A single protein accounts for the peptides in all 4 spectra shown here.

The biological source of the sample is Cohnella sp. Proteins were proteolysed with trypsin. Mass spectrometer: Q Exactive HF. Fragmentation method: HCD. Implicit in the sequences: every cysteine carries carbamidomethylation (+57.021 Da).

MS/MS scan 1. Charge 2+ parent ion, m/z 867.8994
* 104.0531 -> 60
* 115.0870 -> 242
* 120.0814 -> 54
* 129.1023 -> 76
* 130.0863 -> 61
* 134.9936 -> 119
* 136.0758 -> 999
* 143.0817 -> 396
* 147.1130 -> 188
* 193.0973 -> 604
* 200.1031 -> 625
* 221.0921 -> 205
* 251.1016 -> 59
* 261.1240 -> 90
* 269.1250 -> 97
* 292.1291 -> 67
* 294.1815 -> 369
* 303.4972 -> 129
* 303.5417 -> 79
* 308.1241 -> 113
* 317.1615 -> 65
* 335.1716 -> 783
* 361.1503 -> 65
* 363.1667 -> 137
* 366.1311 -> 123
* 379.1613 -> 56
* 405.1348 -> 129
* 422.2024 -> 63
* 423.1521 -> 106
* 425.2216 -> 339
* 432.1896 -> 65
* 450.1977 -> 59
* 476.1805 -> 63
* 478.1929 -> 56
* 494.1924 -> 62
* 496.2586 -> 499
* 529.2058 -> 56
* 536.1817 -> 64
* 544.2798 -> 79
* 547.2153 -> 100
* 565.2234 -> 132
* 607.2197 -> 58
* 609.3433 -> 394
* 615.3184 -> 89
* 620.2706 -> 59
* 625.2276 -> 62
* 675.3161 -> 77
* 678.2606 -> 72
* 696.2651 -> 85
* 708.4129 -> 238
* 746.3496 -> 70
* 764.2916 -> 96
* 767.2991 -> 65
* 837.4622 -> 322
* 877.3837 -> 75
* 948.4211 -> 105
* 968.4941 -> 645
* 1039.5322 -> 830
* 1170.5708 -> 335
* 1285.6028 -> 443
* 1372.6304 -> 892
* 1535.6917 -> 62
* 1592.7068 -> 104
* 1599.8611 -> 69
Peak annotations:
| m/z | ion |
|---|---|
| 147.1130 | y1 +K |
| 294.1815 | y2 +F |
| 425.2216 | y3 +M |
| 496.2586 | y4 +A |
| 609.3433 | y5 +L |
| 708.4129 | y6 +V |
| 968.4941 | y8 +ME |
| 1039.5322 | y9 +A |
| 1170.5708 | y10 +M |
| 1285.6028 | y11 +D |
| 1372.6304 | y12 +S |
| 1535.6917 | y13 +Y |
| 1592.7068 | y14 +G |
| 143.0817 | b2 +AA |
| 200.1031 | b3 +G |
| 363.1667 | b4 +Y |
| 450.1977 | b5 +S |
| 565.2234 | b6 +D |
| 696.2651 | b7 +M |
| 767.2991 | b8 +A |
| 129.1023 | y1-H2O |
| 130.0863 | y1-NH3 |
| 432.1896 | b5-H2O |
| 547.2153 | b6-H2O |
| 678.2606 | b7-H2O |
| 115.0870 | a2 |
| 335.1716 | a4 |
| 422.2024 | a5 |
| 193.0973 | int(GY-CO) |
| 221.0921 | int(GY) |
| 251.1016 | int(YS) |
| 292.1291 | int(AGY) |
| 308.1241 | int(GYS) |
| 366.1311 | int(YSD) |
| 379.1613 | int(AGYS) |
| 423.1521 | int(GYSD) |
| 104.0531 | immonium M |
| 120.0814 | immonium F |
| 136.0758 | immonium Y |
Call: AAGYSDMAMEVLAMFK - 0.99

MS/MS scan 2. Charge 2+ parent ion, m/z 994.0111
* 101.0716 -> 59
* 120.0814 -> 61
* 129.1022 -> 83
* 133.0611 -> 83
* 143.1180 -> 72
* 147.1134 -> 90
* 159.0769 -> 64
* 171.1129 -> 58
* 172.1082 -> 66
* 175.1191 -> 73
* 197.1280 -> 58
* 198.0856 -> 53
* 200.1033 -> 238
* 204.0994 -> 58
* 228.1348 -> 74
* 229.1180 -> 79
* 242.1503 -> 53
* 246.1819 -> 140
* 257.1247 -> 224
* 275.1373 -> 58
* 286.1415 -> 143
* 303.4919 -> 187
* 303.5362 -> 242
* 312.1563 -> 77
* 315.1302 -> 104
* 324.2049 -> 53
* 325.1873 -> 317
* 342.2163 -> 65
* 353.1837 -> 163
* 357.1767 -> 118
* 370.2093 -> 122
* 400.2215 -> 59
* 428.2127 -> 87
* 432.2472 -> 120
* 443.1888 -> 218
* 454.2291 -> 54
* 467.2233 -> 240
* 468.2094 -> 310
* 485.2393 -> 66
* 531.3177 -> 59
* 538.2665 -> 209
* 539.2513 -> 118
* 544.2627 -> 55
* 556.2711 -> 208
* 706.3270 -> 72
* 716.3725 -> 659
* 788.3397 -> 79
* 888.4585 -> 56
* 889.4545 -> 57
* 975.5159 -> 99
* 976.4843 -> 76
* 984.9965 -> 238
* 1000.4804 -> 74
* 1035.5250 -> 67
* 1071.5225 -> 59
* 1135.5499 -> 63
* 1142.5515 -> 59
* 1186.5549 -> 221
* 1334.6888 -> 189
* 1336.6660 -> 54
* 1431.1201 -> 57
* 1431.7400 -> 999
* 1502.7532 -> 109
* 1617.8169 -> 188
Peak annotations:
| m/z | ion |
|---|---|
| 147.1134 | y1 +K |
| 246.1819 | y2 +V |
| 432.2472 | y4 +AD |
| 531.3177 | y5 +V |
| 888.4585 | y8 +EDL |
| 1035.5250 | y9 +F |
| 1334.6888 | y12 +PTT |
| 1431.7400 | y13 +P |
| 716.3725 | y13 2+ |
| 1617.8169 | y15 +DA |
| 200.1033 | b2 +QA |
| 257.1247 | b3 +G |
| 370.2093 | b4 +I |
| 485.2393 | b5 +D |
| 556.2711 | b6 +A |
| 129.1022 | y1-H2O |
| 353.1837 | b4-NH3 |
| 467.2233 | b5-H2O |
| 468.2094 | b5-NH3 |
| 538.2665 | b6-H2O |
| 539.2513 | b6-NH3 |
| 101.0716 | a1 |
| 172.1082 | a2 |
| 342.2163 | a4 |
| 984.9965 | prec-H2O 2+ |
| 143.1180 | int(GI-CO) |
| 171.1129 | int(GI) |
| 229.1180 | int(ID) |
| 242.1503 | int(AGI) |
| 286.1415 | int(GID) |
| 357.1767 | int(AGID) |
| 120.0814 | immonium F |
| 889.4545 | y8 isotope |
Call: QAGIDAPPTTFEDLVADVK - 0.99

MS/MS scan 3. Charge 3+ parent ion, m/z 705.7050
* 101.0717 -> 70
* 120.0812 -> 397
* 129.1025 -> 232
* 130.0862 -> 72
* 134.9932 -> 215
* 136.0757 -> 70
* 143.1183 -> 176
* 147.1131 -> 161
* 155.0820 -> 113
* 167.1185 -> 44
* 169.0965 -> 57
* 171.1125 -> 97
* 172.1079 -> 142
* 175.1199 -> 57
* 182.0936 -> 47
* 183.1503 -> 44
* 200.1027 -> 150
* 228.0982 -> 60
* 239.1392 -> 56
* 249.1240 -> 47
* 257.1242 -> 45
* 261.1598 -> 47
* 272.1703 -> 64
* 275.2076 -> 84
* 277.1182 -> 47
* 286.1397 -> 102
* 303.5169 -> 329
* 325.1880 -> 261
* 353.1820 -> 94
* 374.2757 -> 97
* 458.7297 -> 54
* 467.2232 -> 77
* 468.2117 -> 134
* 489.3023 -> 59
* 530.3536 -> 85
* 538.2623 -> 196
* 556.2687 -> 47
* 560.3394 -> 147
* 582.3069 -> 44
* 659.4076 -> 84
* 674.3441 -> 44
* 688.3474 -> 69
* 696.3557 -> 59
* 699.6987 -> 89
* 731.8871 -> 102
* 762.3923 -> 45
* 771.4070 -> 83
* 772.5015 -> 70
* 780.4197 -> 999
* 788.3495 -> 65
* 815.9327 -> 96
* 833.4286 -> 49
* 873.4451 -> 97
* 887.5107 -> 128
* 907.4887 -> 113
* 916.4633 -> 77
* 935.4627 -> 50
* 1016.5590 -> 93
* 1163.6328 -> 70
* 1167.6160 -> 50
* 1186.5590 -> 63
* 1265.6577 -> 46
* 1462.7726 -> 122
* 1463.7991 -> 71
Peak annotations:
| m/z | ion |
|---|---|
| 147.1131 | y1 +K |
| 275.2076 | y2 +K |
| 374.2757 | y3 +V |
| 489.3023 | y4 +D |
| 560.3394 | y5 +A |
| 659.4076 | y6 +V |
| 772.5015 | y7 +L |
| 887.5107 | y8 +D |
| 1016.5590 | y9 +E |
| 1163.6328 | y10 +F |
| 1462.7726 | y13 +PTT |
| 731.8871 | y13 2+ |
| 780.4197 | y14 2+ +P |
| 815.9327 | y15 2+ +A |
| 873.4451 | y16 2+ +D |
| 200.1027 | b2 +QA |
| 257.1242 | b3 +G |
| 556.2687 | b6 +IDA |
| 129.1025 | y1-H2O |
| 130.0862 | y1-NH3 |
| 771.4070 | y14-H2O 2+ |
| 182.0936 | b2-H2O |
| 353.1820 | b4-NH3 |
| 467.2232 | b5-H2O |
| 468.2117 | b5-NH3 |
| 538.2623 | b6-H2O |
| 101.0717 | a1 |
| 172.1079 | a2 |
| 699.6987 | prec-H2O 3+ |
| 143.1183 | int(GI-CO) |
| 169.0965 | int(AP) |
| 171.1125 | int(GI) |
| 249.1240 | int(TF) |
| 277.1182 | int(FE) |
| 286.1397 | int(GID) |
| 120.0812 | immonium F |
Call: QAGIDAPPTTFEDLVADVKK - 0.99

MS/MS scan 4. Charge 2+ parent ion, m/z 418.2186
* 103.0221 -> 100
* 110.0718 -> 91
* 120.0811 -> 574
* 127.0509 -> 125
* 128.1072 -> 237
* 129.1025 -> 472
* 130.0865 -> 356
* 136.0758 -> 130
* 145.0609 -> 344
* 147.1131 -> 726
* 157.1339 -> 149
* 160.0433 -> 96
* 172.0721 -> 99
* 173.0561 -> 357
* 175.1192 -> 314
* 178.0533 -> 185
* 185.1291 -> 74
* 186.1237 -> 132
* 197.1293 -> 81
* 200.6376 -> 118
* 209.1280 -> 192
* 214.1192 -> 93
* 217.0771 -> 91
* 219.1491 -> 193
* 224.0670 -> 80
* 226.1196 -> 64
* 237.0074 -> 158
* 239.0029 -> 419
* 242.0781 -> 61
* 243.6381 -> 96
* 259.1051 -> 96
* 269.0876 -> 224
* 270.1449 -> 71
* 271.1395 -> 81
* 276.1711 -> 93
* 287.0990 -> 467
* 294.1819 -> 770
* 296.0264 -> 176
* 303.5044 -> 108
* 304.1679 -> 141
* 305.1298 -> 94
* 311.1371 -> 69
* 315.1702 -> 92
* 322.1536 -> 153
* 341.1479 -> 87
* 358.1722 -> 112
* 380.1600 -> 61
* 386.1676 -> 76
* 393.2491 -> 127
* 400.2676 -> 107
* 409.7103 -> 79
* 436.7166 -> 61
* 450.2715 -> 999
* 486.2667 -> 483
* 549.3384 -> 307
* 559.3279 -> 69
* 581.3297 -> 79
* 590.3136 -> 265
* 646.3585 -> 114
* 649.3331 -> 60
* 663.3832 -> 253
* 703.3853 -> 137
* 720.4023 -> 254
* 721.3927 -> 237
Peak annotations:
| m/z | ion |
|---|---|
| 147.1131 | y1 +K |
| 294.1819 | y2 +F |
| 393.2491 | y3 +V |
| 450.2715 | y4 +G |
| 549.3384 | y5 +V |
| 663.3832 | y6 +N |
| 720.4023 | y7 +G |
| 173.0561 | b2 +DG |
| 287.0990 | b3 +N |
| 386.1676 | b4 +V |
| 129.1025 | y1-H2O |
| 130.0865 | y1-NH3 |
| 276.1711 | y2-H2O |
| 646.3585 | y6-NH3 |
| 703.3853 | y7-NH3 |
| 269.0876 | b3-H2O |
| 145.0609 | a2 |
| 259.1051 | a3 |
| 358.1722 | a4 |
| 409.7103 | prec-NH3 2+ |
| 172.0721 | int(GN) |
| 186.1237 | int(NV-CO) |
| 214.1192 | int(NV) |
| 271.1395 | int(GNV) |
| 304.1679 | int(GVF) |
| 120.0811 | immonium F |
Call: DGNVGVFK - 0.99

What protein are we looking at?
Extracellular solute-binding protein (KB449_27275, A0ABT6TPD2, Cohnella hashimotonis).

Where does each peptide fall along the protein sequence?
QAGIDAPPTTFEDLVADVK (196-214), QAGIDAPPTTFEDLVADVKK (196-215), DGNVGVFK (325-332), AAGYSDMAMEVLAMFK (399-414).

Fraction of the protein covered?
Of 465 residues, they cover 44 (9%).